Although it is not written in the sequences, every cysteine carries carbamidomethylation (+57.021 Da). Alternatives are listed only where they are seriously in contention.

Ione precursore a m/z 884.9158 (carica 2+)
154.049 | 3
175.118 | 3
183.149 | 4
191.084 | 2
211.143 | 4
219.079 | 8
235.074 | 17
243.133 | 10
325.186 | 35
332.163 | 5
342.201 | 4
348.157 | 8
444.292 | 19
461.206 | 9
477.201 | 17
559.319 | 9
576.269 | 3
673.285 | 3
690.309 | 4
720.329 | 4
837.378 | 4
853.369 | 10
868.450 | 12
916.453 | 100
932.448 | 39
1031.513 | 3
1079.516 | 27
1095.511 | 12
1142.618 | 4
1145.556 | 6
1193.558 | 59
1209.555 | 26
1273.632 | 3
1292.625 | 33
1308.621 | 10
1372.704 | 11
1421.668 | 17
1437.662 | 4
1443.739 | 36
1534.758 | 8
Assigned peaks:
  175.118 y1 +R
  444.292 y4 +GIV
  559.319 y5 +N(deam)
  916.453 y8 +PME
  1079.516 y9 +Y
  1193.558 y10 +N
  1292.625 y11 +V
  1421.668 y12 +E
  1534.758 y13 +L
  235.074 b2 +SM(ox)
  348.157 b3 +L
  477.201 b4 +E
  576.269 b5 +V
  690.309 b6 +N
  853.369 b7 +Y
  673.285 b6-NH3
  243.133 int LE
  342.201 int LEV
Proposed peptides: {"SM(ox)LEVNYPMEN(deam)GIVR": "very high, 99%"}
Modifications: oxidation on M2 and deamidation on N11
Precursor error: -0.1 ppm
Share of listed intensity explained: 59%
Cleavages seen: 9 of 14
Precursor neutral mass: 1767.817 Da
Stretches of unproven order: S1-M2, P8-E10, G12-V14

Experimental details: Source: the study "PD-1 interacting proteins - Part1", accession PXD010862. The sample is from Mus musculus. Conditions of this sample: material: CD4+ effector T cells; extract: Strep-Tactin affinity purification of PD-1 complexes. The protease used was trypsin. MS instrument: Orbitrap Fusion Lumos. Where isotope peaks gave a fragment's charge, it was converted to its singly charged m/z.